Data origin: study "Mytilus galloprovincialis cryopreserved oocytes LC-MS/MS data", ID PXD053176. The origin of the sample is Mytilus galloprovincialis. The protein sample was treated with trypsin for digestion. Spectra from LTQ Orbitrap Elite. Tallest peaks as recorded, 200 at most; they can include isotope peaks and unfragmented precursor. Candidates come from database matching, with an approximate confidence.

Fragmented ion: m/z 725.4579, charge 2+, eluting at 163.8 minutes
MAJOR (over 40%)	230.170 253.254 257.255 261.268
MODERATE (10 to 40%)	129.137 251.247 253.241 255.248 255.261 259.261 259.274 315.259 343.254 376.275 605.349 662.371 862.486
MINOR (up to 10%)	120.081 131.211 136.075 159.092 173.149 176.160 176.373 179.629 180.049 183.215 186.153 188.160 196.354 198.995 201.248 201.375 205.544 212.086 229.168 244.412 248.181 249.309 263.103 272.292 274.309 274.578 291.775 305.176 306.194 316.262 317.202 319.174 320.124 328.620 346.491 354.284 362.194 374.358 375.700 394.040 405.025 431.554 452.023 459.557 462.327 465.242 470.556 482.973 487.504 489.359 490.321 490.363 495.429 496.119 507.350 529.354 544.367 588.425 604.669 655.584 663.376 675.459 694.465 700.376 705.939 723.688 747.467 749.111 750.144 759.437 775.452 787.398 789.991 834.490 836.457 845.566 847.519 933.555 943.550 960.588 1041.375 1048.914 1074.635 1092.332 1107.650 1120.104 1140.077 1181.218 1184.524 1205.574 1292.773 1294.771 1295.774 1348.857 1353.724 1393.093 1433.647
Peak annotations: 376.275 y1 +K[TMT6plex] | 489.359 y2 +L | 588.425 y3 +V | 675.459 y4 +S | 845.566 y6 +GL | 960.588 y7 +D | 1107.650 y8 +F | 343.254 b1 +[TMT6plex]-L | 490.321 b2 +F | 605.349 b3 +D | 662.371 b4 +G | 775.452 b5 +L | 862.486 b6 +S | 1074.635 b8 +VL | 943.550 b7-H2O | 315.259 a1 | 462.327 a2 | 834.490 a6 | 320.124 FDG internal | 120.081 immonium F | 230.170 cleaved tag | 129.137 tag reporter | 316.262 a1 iso1 | 490.363 y2 iso1 | 663.376 b4 iso1
Peptide: [TMT6plex]-LFDGLSVLK[TMT6plex], confident, 99%
Chemical formula: C63[13C]8H118N12[15N]2O17; Calculated mass: 1448.9008 Da; Mass error: +0.3 ppm; Share of listed intensity explained: 31%; Bond coverage: 8 of 8; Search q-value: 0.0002; Species: Mytilus galloprovincialis; Precursor neutral mass: 1448.901 Da; Residues whose order the peaks leave open: none